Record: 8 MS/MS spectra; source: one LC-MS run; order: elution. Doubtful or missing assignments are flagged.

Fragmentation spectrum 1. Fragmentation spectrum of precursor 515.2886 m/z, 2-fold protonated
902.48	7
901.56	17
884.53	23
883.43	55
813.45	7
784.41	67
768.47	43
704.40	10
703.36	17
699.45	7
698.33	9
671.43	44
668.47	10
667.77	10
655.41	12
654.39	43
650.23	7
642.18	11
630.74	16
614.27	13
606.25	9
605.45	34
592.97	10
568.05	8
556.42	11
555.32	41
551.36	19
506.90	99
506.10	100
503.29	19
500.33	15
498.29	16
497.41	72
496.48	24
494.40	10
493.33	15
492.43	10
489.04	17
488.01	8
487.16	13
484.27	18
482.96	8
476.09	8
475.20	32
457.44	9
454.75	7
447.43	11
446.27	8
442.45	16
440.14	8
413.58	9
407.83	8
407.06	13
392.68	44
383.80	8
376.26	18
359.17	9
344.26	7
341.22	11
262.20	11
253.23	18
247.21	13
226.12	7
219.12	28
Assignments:
262.20  y2
376.26  y3
475.20  y4
703.36  y6
555.32  b4
654.39  b5
768.47  b6
883.43  b7
359.17  y3-NH3
506.10  parent-H2O(2+)
476.09  y4+i
556.42  b4+i
655.41  b5+i
884.53  b7+i
ID: (cam)-LRVEVNDK
Confidence: weak
Alternative assignments: LRVE(cam)VNDK - very weak
Precursor neutral mass: 1028.563 Da

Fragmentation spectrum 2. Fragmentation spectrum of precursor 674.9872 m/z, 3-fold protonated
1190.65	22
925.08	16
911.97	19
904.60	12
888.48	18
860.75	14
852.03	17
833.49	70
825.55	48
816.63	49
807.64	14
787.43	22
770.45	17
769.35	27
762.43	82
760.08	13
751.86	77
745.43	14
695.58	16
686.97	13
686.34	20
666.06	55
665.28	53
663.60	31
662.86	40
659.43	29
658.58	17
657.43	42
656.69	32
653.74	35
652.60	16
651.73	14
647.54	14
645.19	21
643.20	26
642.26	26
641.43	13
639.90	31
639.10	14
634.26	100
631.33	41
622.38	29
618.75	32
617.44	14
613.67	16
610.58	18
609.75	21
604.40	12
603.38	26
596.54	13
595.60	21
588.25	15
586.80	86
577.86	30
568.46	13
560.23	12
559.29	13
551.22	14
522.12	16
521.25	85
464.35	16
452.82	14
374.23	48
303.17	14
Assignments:
303.17  y2
374.23  y3
521.25  y4
634.26  y5
762.43  y6
833.49  y7
904.60  y8
452.82  y8(2+)
568.46  y11(2+)
618.75  y12(2+)
911.97  y19(2+)
588.25  b6
659.43  b7
787.43  b9
888.48  b10
1190.65  b14
631.33  b15(2+)
695.58  b16(2+)
751.86  b17(2+)
825.55  b18(2+)
925.08  b20(2+)
745.43  y6-NH3
760.08  y16-H2O(2+)
642.26  b7-NH3
464.35  b11-H2O(2+)
551.22  b13-H2O(2+)
586.80  b14-H2O(2+)
622.38  b15-H2O(2+)
686.34  b16-H2O(2+)
816.63  b18-H2O(2+)
852.03  b19-H2O(2+)
769.35  b9-H2O or y16(2+)
522.12  y4+i
ID: LSNGN(deam)TAGATGSSAAQIM(ox)AQR
Confidence: weak
Alternative assignments: LSN(deam)GNTAGATGSSAAQIM(ox)AQR - weak
Precursor neutral mass: 2021.940 Da

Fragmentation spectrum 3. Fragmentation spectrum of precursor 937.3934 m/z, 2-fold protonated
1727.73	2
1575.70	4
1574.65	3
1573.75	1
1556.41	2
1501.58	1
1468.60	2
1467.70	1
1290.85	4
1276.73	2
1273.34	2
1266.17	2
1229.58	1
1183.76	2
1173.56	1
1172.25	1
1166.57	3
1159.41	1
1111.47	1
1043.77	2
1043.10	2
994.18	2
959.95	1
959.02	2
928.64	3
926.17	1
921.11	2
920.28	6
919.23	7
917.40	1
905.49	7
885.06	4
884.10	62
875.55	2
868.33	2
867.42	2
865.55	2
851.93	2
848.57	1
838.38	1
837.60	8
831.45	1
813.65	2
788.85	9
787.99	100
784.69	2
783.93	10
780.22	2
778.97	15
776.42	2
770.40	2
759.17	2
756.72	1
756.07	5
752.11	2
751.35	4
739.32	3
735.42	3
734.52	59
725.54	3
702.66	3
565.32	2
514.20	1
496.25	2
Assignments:
739.32  y12(2+)
1574.65  y13
787.99  y13(2+)
837.60  y14(2+)
778.97  y13-H2O(2+)
1575.70  y13+i
ID: ISVPGM(ox)TEC(cam)P(ox)NC(cam)GEYK
Confidence: moderate
Alternative assignments: ISVP(ox)GMTEC(cam)P(ox)NC(cam)GEYK - very weak
Precursor neutral mass: 1872.772 Da

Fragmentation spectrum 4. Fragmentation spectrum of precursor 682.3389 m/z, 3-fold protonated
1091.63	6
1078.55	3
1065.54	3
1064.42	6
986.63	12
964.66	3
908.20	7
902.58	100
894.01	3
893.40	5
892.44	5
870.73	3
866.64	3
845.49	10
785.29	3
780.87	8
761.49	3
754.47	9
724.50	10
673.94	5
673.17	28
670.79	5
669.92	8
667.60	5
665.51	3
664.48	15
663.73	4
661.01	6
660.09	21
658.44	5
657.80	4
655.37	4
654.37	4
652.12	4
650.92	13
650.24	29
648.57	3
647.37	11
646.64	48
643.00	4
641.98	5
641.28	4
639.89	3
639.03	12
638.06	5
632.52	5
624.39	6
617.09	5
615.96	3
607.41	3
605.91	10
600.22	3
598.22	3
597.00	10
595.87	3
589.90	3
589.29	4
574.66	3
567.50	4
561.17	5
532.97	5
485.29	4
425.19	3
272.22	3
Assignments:
761.49  y7
646.64  y13(2+)
724.50  y14(2+)
780.87  y15(2+)
845.49  y16(2+)
902.58  y17(2+)
485.29  b4
754.47  b6
607.41  b11(2+)
892.44  b17(2+)
ID: (cam)-AINEIRPGM(ox)TGAEADAISR
Confidence: weak
Alternative assignments: (cam)-AINEIRP(ox)GMTGAEADAISR - very weak
Precursor neutral mass: 2043.995 Da

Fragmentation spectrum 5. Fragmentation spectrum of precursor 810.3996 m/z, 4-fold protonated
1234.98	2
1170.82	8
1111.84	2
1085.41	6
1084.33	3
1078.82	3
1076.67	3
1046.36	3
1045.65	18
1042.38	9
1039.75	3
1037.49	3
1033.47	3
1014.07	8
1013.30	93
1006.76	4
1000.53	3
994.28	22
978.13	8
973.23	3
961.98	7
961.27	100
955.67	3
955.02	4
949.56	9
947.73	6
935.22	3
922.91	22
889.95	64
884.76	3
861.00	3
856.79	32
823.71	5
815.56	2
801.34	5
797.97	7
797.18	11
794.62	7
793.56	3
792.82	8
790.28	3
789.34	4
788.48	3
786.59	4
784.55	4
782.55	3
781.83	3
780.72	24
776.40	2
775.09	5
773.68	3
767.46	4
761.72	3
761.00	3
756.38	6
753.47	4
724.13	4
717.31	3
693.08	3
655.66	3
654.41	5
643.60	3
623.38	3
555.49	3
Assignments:
815.56  y8
856.79  y25(3+)
889.95  y26(3+)
922.91  y27(3+)
961.27  y28(3+)
994.28  y29(3+)
1013.30  y30(3+)
978.13  b19-H2O(2+)
780.72  y23(3+) or y15(2+)
ID: N(deam)SGVDVVVEGIGDHGLEYMTGGHVINLGDVGK
Confidence: weak
Alternative assignments: NSGVDVVVEGIGDHGLEYMTGGHVINLGDVGK with an M+1 precursor - very weak; NSGVDVVVEGIGDHGLEYMTGGHVIN(deam)LGDVGK - very weak
Precursor neutral mass: 3237.569 Da

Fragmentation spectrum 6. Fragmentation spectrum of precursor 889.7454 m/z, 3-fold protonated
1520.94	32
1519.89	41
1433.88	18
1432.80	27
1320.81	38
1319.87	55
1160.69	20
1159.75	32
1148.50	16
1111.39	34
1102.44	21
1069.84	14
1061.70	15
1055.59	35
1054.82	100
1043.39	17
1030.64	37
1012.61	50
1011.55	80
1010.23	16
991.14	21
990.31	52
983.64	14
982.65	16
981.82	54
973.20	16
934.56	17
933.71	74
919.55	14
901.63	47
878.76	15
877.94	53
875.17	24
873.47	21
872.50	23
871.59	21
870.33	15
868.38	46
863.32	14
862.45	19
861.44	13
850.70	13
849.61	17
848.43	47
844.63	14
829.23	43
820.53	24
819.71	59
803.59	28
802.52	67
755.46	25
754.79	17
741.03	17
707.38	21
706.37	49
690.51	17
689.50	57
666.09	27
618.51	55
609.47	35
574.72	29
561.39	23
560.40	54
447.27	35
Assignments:
447.27  y4
560.40  y5
689.50  y6
802.52  y7
901.63  y8
1030.64  y9
1159.75  y10
1319.87  y11
1432.80  y12
1519.89  y13
829.23  y14(2+)
981.82  y17(2+)
706.37  b6
848.43  b8
1011.55  b9
1148.50  b10
618.51  b11(2+)
754.79  b13(2+)
819.71  b14(2+)
933.71  b16(2+)
990.31  b17(2+)
1054.82  b18(2+)
1111.39  b19(2+)
666.09  b12-H2O(2+)
875.17  b15-H2O(2+)
609.47  b5 or b11-H2O(2+)
561.39  y5+i
690.51  y6+i
707.38  b6+i
803.59  y7+i
849.61  b8+i
1012.61  b9+i
1160.69  y10+i
1320.81  y11+i
1433.88  y12+i
1520.94  y13+i
ID: M(ox)LNSFD(-h2o)AAYHSLC(cam)EEVLEIGNTR
Confidence: weak
Alternative assignments: M(ox)LNS(-h2o)FDAAYHSLC(cam)EEVLEIGNTR - very weak
Precursor neutral mass: 2666.214 Da

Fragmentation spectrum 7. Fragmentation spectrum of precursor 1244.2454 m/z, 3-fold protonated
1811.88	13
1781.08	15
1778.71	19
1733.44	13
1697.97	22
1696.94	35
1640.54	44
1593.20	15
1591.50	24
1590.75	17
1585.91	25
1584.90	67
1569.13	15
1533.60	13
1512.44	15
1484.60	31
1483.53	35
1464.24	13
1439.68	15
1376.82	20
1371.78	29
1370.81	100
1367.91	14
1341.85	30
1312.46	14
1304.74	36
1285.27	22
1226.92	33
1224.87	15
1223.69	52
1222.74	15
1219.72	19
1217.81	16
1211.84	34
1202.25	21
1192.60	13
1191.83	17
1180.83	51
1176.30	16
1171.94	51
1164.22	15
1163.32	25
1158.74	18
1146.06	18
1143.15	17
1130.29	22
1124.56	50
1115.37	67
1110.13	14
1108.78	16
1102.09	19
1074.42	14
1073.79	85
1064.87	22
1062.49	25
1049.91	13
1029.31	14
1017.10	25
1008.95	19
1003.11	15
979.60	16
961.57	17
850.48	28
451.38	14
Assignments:
451.38  y3
850.48  y7
979.60  y8
1108.78  y9
1223.69  y10
1370.81  y11
1483.53  y12
1584.90  y13
1062.49  b9
1304.74  b11
1533.60  b13
1073.79  b18(2+)
1124.56  b19(2+)
1312.46  b22(2+)
1376.82  b23(2+)
1591.50  b27(2+)
1640.54  b28(2+)
1367.91  b23-H2O(2+)
1224.87  y10+i
1371.78  y11+i
1484.60  y12+i
1585.91  y13+i
ID: TEHNHDSQLEINN(deam)EEELLTLFDEEGNEVLYR
Confidence: very weak
Alternative assignments: TEHNHDSQLEINNEEELLTLFDEEGNEVLYR with an M+1 precursor - very weak; TEHNHDSQLEIN(deam)NEEELLTLFDEEGNEVLYR - very weak; TEHN(deam)HDSQLEINNEEELLTLFDEEGNEVLYR - very weak
Precursor neutral mass: 3729.714 Da

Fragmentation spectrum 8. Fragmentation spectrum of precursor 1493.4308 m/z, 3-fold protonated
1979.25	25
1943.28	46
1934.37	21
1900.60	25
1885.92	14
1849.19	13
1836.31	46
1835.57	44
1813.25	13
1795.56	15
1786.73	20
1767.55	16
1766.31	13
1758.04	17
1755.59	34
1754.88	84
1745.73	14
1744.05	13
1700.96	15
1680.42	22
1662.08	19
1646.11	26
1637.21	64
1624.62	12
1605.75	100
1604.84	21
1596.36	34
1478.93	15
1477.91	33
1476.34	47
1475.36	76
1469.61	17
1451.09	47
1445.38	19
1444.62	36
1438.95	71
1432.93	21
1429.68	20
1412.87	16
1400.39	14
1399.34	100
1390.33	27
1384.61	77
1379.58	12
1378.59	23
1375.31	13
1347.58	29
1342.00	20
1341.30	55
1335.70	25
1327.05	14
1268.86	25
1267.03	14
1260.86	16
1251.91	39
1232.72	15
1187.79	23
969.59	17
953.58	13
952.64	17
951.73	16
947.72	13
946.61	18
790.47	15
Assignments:
790.47  y7
946.61  y9
1187.79  y12
1604.84  y30(2+)
1754.88  y32(2+)
1341.30  y36(3+)
969.59  b8
1268.86  b10
1766.31  b31(2+)
947.72  y9+i
ID: QLVDIERDWIPEGEGQSLYIRPFVFATEGALGVGASHQYK with an M+2 precursor
Confidence: very weak
Alternative assignments: QLVDLERDWIPEGEGQSLYIRPFVFATEGALGVGASHQYK with an M+2 precursor - very weak; QLVDIERDWIPEGEGQ(deam)SLYIRPFVFATEGALGVGASHQYK with an M+1 precursor - very weak
Precursor neutral mass: 4477.271 Da (M+2 peak)

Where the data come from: This one is from Staphylococcus aureus subsp. aureus str. Newman. Sample details: strain: Newman; material: cells; medium: chemically defined medium without methionine; treatment: methionine addition after methionine deprivation; dose: 10 mM methionine; time: 60 min after methionine addition; method: Orbitrap Elite, label-free. Digestion protease: trypsin. Note that fragmentation was by CID. Fragment tolerance: 0.5 m/z.